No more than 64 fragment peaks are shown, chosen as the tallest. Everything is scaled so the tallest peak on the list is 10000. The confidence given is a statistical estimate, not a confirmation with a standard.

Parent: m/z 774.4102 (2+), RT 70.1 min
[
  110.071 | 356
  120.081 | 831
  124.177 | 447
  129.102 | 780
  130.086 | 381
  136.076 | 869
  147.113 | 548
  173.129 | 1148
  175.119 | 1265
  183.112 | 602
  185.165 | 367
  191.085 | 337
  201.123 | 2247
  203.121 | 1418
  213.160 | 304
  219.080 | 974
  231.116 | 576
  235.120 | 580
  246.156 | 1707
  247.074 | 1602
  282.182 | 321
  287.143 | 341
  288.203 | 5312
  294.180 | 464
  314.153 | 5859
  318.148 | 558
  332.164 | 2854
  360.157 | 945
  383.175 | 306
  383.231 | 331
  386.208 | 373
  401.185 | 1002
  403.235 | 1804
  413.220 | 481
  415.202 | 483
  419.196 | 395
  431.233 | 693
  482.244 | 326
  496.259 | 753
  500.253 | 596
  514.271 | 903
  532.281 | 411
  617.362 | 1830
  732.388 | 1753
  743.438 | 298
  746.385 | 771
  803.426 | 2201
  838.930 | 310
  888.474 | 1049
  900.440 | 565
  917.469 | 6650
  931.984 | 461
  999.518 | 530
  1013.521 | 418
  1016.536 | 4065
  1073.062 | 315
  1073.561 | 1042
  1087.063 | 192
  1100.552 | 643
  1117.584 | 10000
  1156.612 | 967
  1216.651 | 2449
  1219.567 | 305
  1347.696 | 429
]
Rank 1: LSMVTVNADTIDLR
How sure: 0.99
Calculated mass: 1546.8025 Da | Matched intensity: 74% | Bond coverage: 10 of 13 | Species: Paracoccus denitrificans
Assignments: 173.129 is a2, 175.119 is y1, 183.112 is b2-H2O, 191.085 is int. SM-CO, 201.123 is b2, 203.121 is int. MV-CO, 219.080 is int. SM, 231.116 is int. MV, 288.203 is y2, 314.153 is b3-H2O, 318.148 is int. SMV, 332.164 is b3, 386.208 is y3-NH3, 403.235 is a4, 413.220 is b4-H2O, 419.196 is int. SMVT, 431.233 is b4, 514.271 is b5-H2O, 532.281 is b5, 617.362 is y5, 732.388 is y6, 803.426 is y7, 900.440 is y8-NH3, 917.469 is y8, 999.518 is y9-NH3, 1016.536 is y9, 1100.552 is y10-NH3, 1117.584 is y10, 1216.651 is y11, 1347.696 is y12

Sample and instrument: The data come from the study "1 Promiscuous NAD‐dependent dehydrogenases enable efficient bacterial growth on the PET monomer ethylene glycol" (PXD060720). The sample was taken from Paracoccus denitrificans SD1. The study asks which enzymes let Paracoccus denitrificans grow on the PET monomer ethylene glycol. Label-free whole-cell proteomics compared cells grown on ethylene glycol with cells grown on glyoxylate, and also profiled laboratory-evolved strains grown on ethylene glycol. Sample details: material: cells. Enzyme used for proteolysis: trypsin. Fragmentation by HCD; spectra measured on Orbitrap Exploris 480.